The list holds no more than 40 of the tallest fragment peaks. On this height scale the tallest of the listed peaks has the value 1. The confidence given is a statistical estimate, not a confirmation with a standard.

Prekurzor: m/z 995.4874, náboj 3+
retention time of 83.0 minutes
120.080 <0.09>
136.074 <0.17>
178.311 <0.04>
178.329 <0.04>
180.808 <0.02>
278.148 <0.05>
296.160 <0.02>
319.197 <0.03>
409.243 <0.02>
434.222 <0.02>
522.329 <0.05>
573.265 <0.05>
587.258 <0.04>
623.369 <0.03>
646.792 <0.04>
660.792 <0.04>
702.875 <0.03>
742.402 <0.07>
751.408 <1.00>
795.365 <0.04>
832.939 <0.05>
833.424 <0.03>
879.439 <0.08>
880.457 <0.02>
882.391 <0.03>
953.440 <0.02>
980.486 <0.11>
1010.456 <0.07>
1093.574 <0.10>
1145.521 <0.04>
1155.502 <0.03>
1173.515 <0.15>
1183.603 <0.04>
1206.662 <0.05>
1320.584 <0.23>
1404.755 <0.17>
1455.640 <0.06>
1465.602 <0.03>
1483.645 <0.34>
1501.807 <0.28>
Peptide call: SGLDGHDLSAGYFYPPTLITGTSTVDATK
How sure: 99%
Mods: none
Chemical formula: C133H202N32O46
Precursor error: -1.6 ppm
Bonds covered: 14 of 28
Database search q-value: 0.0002
Source protein: BY PROTMAP: gi|472586137|gb|EMS23665.1| aldehyde dehydrogenase [Rhodosporidium toruloides NP11] gi|647397778|emb|CDR41031.1| RHTO0S05e10990g1_1 [Rhodosporidium toruloides] (FGENESH: predicted gene_12.316, A0A0K3CPB6)
Protein's organism: Rhodotorula toruloides
Measured neutral mass: 2983.440 Da
Residues whose order the peaks leave open: S1-L8, P16-T17, G21-V25, A27-K29
Marked peaks:
120.080 <0.09> [immonium F]
136.074 <0.17> [immonium Y]
178.311 <0.04> [?]
178.329 <0.04> [?]
180.808 <0.02> [?]
278.148 <0.05> [int. PPT-H2O]
296.160 <0.02> [int. PPT]
319.197 <0.03> [y3]
409.243 <0.02> [int. PPTL]
434.222 <0.02> [y4]
522.329 <0.05> [int. PPTLI]
573.265 <0.05> [?]
587.258 <0.04> [b12 2+]
623.369 <0.03> [?]
646.792 <0.04> [?]
660.792 <0.04> [b13 2+]
702.875 <0.03> [y14 2+]
742.402 <0.07> [y15-H2O 2+]
751.408 <1.00> [y15 2+]
795.365 <0.04> [b8]
832.939 <0.05> [y16 2+]
833.424 <0.03> [?]
879.439 <0.08> [y9]
880.457 <0.02> [?]
882.391 <0.03> [b9]
953.440 <0.02> [b10]
980.486 <0.11> [y10]
1010.456 <0.07> [b11]
1093.574 <0.10> [y11]
1145.521 <0.04> [a12]
1155.502 <0.03> [b12-H2O]
1173.515 <0.15> [b12]
1183.603 <0.04> [?]
1206.662 <0.05> [y12]
1320.584 <0.23> [b13]
1404.755 <0.17> [y14]
1455.640 <0.06> [?]
1465.602 <0.03> [?]
1483.645 <0.34> [b14]
1501.807 <0.28> [y15]

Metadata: Organisms in this study: Yarrowia lipolytica and Rhodotorula toruloides. Conditions of this sample: strain: IFO0880; material: cells; method: label-free data-dependent acquisition, Orbitrap Fusion Lumos. Digested with trypsin. Fragmentation by HCD.